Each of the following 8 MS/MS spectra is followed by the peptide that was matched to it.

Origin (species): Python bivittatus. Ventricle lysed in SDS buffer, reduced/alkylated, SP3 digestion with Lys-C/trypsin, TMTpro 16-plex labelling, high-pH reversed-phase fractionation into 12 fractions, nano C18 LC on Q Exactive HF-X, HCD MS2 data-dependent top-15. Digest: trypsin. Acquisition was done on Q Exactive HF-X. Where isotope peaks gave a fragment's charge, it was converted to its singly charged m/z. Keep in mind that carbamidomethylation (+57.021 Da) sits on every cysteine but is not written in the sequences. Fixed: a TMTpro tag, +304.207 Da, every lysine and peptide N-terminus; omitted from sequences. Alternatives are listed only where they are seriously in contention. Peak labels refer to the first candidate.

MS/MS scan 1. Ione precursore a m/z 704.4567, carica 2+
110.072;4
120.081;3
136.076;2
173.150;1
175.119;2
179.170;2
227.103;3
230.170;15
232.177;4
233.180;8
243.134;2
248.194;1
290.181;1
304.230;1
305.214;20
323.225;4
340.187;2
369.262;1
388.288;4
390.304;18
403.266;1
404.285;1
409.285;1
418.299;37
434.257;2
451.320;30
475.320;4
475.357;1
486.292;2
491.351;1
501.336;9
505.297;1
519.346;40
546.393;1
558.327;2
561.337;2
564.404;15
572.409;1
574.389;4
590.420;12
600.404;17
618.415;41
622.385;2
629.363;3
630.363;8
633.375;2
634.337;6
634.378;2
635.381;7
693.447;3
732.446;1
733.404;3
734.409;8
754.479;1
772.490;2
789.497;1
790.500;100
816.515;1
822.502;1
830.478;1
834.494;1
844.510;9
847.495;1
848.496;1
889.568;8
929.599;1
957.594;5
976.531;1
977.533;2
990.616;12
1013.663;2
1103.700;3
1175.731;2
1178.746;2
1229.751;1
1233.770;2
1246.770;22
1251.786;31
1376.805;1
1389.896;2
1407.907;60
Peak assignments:
- y(1), 451.320
- y(2), 564.404
- y(3), 693.447
- y(4), 790.500
- y(5), 889.568
- y(6), 990.616
- b(1), 418.299
- b(2), 519.346
- b(3), 618.415
- b(5), 844.510
- b(6), 957.594
- y(2)-H2O, 546.393
- y(4)-H2O, 772.490
- b(2)-H2O, 501.336
- b(3)-H2O, 600.404
- a(1), 390.304
- a(2), 491.351
- a(3), 590.420
- a(5), 816.515
- a(6), 929.599
- parent, 1407.907
- internal PE, 227.103
- internal EI, 243.134
- internal PEI, 340.187
- tag ion, 305.214
Shortlist: {"ITVPEIK": "99%"}
Formula: C53[13C]14H116N10[15N]4O17
Theoretical neutral mass: 1406.8994 Da
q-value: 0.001
Measured neutral mass: 1406.899 Da

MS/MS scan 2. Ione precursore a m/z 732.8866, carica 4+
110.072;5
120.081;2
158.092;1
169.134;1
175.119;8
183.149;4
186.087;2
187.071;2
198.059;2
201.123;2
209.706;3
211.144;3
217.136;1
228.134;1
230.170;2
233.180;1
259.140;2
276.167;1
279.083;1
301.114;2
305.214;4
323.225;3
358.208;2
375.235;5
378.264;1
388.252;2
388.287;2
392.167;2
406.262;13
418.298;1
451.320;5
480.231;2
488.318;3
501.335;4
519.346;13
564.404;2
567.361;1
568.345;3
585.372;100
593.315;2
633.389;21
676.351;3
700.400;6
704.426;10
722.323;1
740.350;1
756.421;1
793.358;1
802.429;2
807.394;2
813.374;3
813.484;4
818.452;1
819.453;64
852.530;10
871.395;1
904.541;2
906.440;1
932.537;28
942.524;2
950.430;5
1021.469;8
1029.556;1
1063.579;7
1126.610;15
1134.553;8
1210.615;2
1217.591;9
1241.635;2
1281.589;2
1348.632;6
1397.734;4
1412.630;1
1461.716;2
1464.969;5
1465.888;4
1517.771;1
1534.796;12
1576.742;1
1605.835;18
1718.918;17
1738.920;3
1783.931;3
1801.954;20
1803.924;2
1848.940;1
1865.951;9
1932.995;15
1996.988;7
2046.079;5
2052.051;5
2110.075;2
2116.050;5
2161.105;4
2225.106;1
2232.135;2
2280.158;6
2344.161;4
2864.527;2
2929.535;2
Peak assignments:
- y(1), 175.119
- y(2), 276.167
- y(3), 375.235
- y(4), 488.318
- y(5), 585.372
- y(6), 700.400
- y(7), 813.484
- y(8), 942.524
- y(9), 1029.556
- y(10), 1126.610
- y(11), 1241.635
- y(12), 1397.734
- y(13), 1534.796
- y(14), 1605.835
- y(15), 1718.918
- y(16), 1865.951
- y(17), 1996.988
- y(18), 2110.075
- y(19), 2225.106
- b(1), 406.262
- b(2), 519.346
- b(3), 633.389
- b(4), 704.426
- b(5), 819.453
- b(6), 932.537
- b(7), 1063.579
- b(8), 1210.615
- b(16), 2116.050
- b(18), 2344.161
- y(1)-NH3, 158.092
- y(2)-NH3, 259.140
- y(3)-NH3, 358.208
- y(5)-H2O, 567.361
- y(5)-NH3, 568.345
- y(13)-NH3, 1517.771
- y(16)-CH4SO, 1801.954
- y(16)-NH3, 1848.940
- y(17)-CH4SO, 1932.995
- y(18)-CH4SO, 2046.079
- y(19)-CH4SO, 2161.105
- y(20)-CH4SO, 2232.135
- b(2)-H2O, 501.335
- b(5)-NH3, 802.429
- b(13)-CH4SO, 1738.920
- b(16)-CH4SO, 2052.051
- b(18)-CH4SO, 2280.158
- a(1), 378.264
- a(6), 904.541
- internal PI-CO, 183.149
- internal NA, 186.087
- internal AD, 187.071
- internal VT, 201.123
- internal PI, 211.144
- internal LN, 228.134
- internal MM[Oxidation], 279.083
- internal NAD, 301.114
- internal LMM[Oxidation], 392.167
- internal AHRD, 480.231
- H immonium, 110.072
- tag ion, 305.214
Shortlist: {"TLNADLMM[Oxidation]LAHRDPSEIDPIVTR": "98%"}
Formula: C119[13C]7H211N33[15N]2O40S2
Theoretical neutral mass: 2927.5170 Da
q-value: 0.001
Measured neutral mass: 2927.517 Da

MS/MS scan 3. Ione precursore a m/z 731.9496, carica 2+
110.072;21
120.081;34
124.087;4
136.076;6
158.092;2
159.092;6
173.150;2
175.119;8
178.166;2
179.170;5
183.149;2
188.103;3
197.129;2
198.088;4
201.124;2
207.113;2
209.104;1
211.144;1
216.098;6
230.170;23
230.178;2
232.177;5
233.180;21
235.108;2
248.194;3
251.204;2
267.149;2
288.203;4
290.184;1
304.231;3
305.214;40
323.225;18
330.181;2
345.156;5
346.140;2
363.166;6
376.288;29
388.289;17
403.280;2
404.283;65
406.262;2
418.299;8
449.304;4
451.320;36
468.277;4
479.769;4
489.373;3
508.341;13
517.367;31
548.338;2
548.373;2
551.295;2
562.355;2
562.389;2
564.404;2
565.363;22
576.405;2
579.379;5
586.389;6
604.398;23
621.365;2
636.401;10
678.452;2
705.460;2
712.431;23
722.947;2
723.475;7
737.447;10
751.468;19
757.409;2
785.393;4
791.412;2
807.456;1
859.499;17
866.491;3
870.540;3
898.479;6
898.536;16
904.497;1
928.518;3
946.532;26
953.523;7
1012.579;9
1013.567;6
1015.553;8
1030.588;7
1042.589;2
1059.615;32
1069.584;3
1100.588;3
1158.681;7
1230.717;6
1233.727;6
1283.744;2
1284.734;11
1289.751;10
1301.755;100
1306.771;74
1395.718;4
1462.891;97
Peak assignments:
- y(1), 451.320
- y(2), 565.363
- y(3), 712.431
- y(4), 859.499
- y(5), 946.532
- y(6), 1059.615
- b(1), 404.283
- b(2), 517.367
- b(3), 604.398
- b(4), 751.468
- b(5), 898.536
- b(6), 1012.579
- y(2)-NH3, 548.338
- y(5)-H2O, 928.518
- y(6)-NH3, 1042.589
- b(3)-H2O, 586.389
- a(1), 376.288
- a(2), 489.373
- a(3), 576.405
- a(4), 723.475
- a(5), 870.540
- parent-H2O++, 722.947
- parent, 1462.891
- F immonium, 120.081
- tag ion, 305.214
- b(6) M+1, 1013.567
Shortlist: {"VLSFFNK": "99%"}
Formula: C58[13C]14H113N11[15N]4O16
Theoretical neutral mass: 1461.8841 Da
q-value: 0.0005
Measured neutral mass: 1461.885 Da

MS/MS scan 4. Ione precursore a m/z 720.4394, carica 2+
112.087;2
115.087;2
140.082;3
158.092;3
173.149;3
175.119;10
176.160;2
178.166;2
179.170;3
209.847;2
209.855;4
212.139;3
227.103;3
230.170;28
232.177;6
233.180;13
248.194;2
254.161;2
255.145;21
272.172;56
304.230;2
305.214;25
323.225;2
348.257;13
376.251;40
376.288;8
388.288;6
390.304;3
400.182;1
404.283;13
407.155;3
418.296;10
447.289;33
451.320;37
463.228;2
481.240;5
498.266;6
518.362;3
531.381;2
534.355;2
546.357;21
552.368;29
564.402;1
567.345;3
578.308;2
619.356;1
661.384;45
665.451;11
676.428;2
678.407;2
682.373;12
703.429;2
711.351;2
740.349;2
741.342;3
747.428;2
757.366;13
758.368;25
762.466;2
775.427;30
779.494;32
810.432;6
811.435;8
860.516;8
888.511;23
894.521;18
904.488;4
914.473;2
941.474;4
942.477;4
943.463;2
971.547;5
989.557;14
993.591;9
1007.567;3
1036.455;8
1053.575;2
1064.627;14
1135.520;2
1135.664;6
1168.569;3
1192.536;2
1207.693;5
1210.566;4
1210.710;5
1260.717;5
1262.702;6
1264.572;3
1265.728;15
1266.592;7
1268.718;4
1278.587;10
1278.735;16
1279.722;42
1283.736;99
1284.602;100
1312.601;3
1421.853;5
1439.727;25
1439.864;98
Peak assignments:
- y(1), 451.320
- y(2), 552.368
- y(3), 665.451
- y(4), 779.494
- y(5), 894.521
- y(6), 993.591
- y(7), 1064.627
- b(1), 376.251
- b(2), 447.289
- b(3), 546.357
- b(4), 661.384
- b(5), 775.427
- b(6), 888.511
- b(7), 989.557
- y(2)-H2O, 534.355
- y(4)-NH3, 762.466
- b(7)-H2O, 971.547
- a(1), 348.257
- a(3), 518.362
- a(5), 747.428
- a(6), 860.516
- parent, 1439.864
- internal AVDN, 400.182
- tag ion, 305.214
Shortlist: {"AAVDNLTK": "99%"}
Formula: C51[13C]14H112N12[15N]4O19
Theoretical neutral mass: 1438.8641 Da
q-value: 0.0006
Measured neutral mass: 1438.864 Da

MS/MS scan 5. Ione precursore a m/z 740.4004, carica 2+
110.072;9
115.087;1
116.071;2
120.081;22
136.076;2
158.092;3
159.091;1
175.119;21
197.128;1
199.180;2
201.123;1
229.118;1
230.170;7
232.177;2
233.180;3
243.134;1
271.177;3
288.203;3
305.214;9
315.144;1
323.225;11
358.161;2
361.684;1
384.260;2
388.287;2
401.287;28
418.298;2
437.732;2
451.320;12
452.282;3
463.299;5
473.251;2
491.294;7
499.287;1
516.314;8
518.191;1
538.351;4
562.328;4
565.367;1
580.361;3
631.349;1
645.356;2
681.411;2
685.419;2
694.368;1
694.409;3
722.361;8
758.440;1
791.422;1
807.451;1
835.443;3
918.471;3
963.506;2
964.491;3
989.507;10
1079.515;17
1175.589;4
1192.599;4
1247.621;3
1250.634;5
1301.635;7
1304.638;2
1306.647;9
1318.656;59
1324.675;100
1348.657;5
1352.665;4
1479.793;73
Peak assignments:
- y(1), 175.119
- y(2), 288.203
- y(3), 401.287
- y(4), 516.314
- y(5), 645.356
- y(6), 758.440
- y(7), 918.471
- y(8), 989.507
- b(1), 491.294
- b(2), 562.328
- b(3), 722.361
- b(4), 835.443
- b(5), 964.491
- b(6), 1079.515
- b(7), 1192.599
- y(1)-NH3, 158.092
- y(2)-NH3, 271.177
- y(3)-NH3, 384.260
- y(4)-NH3, 499.287
- a(1), 463.299
- a(3), 694.368
- a(4), 807.451
- parent, 1479.793
- internal IED, 358.161
- internal CIED, 518.191
- W immonium, 159.091
- tag ion, 305.214
Shortlist: {"WACIEDLLR": "99%"}
Formula: C60[13C]7H107N15[15N]2O18S
Theoretical neutral mass: 1478.7876 Da
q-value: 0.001
Measured neutral mass: 1478.786 Da

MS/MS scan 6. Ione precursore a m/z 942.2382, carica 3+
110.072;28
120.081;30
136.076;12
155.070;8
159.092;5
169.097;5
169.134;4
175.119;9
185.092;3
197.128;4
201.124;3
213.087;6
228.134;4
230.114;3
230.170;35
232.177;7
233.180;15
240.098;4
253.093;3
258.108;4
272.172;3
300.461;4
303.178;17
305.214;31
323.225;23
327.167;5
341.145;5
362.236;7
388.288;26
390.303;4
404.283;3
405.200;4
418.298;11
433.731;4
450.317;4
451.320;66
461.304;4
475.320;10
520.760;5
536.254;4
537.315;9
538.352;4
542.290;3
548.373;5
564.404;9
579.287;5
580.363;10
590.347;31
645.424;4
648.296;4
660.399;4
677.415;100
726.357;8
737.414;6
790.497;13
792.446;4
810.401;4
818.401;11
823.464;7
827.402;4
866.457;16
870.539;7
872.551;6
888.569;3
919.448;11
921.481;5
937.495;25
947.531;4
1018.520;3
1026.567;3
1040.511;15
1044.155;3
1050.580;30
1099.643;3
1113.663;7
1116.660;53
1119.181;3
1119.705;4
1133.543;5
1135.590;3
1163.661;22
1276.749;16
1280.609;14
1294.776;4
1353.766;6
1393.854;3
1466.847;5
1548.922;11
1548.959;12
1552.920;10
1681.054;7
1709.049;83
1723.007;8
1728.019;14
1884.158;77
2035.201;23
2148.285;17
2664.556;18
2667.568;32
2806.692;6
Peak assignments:
- y(1), 451.320
- y(2), 580.363
- y(3), 677.415
- y(4), 790.497
- y(7), 1116.660
- y(8), 1548.959
- b(1), 362.236
- b(2), 475.320
- b(3), 590.347
- b(4), 737.414
- b(5), 866.457
- b(6), 937.495
- b(7), 1050.580
- b(8), 1163.661
- b(9), 1276.749
- b(10), 1709.049
- b(13), 2035.201
- b(14), 2148.285
- a(10), 1681.054
- internal TQ, 230.114
- internal PTQ, 327.167
- F immonium, 120.081
- tag ion, 305.214
Shortlist: {"GLDFEAILLKPTQIPEK": "99%"}
Formula: C113[13C]21H221N23[15N]6O35
Theoretical neutral mass: 2823.6932 Da
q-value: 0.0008
Measured neutral mass: 2823.693 Da

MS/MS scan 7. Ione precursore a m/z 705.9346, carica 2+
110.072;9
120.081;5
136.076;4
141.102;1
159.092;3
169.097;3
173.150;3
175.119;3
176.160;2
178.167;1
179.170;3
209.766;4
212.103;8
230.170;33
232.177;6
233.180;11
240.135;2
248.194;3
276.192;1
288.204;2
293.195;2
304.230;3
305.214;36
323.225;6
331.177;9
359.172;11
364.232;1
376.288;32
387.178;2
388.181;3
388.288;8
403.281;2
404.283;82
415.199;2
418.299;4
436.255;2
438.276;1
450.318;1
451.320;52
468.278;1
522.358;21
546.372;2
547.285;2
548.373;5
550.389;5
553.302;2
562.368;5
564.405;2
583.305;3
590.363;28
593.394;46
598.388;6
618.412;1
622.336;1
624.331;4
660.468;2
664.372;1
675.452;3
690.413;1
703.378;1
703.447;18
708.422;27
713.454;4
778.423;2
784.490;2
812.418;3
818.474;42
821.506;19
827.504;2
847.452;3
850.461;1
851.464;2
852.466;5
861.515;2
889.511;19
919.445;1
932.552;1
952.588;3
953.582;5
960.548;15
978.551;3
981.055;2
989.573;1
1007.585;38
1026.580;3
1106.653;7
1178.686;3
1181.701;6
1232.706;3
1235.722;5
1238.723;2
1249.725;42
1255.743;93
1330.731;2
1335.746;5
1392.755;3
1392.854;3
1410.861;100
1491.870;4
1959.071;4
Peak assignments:
- y(1), 451.320
- y(2), 522.358
- y(3), 593.394
- y(4), 708.422
- y(5), 821.506
- y(6), 1007.585
- b(1), 404.283
- b(2), 590.363
- b(3), 703.447
- b(4), 818.474
- b(5), 889.511
- b(6), 960.548
- y(4)-H2O, 690.413
- y(6)-H2O, 989.573
- a(1), 376.288
- a(2), 562.368
- a(3), 675.452
- a(5), 861.515
- a(6), 932.552
- parent, 1410.861
- internal WLD, 415.199
- W immonium, 159.092
- tag ion, 305.214
Shortlist: {"VWLDAAK": "99%"}
Formula: C54[13C]14H109N11[15N]4O16
Theoretical neutral mass: 1409.8528 Da
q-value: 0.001
Measured neutral mass: 1409.855 Da

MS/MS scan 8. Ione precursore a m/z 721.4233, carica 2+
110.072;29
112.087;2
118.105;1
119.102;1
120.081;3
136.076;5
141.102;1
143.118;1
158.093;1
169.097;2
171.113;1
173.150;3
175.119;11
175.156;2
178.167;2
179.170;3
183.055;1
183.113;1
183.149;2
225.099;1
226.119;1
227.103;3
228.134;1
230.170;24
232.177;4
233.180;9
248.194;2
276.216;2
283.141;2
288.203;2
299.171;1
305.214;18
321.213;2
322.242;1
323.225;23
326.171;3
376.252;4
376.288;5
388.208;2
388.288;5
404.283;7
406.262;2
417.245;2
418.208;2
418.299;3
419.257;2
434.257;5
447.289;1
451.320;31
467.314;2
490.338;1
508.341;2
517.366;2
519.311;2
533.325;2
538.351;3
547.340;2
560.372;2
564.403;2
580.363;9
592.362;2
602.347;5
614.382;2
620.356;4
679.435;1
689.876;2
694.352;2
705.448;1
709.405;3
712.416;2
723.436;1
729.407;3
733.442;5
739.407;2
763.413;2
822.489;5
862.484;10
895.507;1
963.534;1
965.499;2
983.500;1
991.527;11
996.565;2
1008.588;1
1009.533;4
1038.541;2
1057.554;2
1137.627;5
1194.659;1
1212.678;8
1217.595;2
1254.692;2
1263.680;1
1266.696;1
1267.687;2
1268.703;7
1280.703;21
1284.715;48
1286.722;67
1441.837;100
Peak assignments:
- y(1), 451.320
- y(2), 580.363
- y(3), 679.435
- y(5), 895.507
- y(6), 1008.588
- b(1), 434.257
- b(2), 547.340
- b(4), 763.413
- b(5), 862.484
- b(6), 991.527
- a(1), 406.262
- a(6), 963.534
- parent-H2O++, 712.416
- parent, 1441.837
- tag ion, 305.214
Shortlist: {"ELSEVEK": "90%"}
Formula: C51[13C]14H110N10[15N]4O21
Theoretical neutral mass: 1440.8321 Da
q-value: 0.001
Measured neutral mass: 1440.832 Da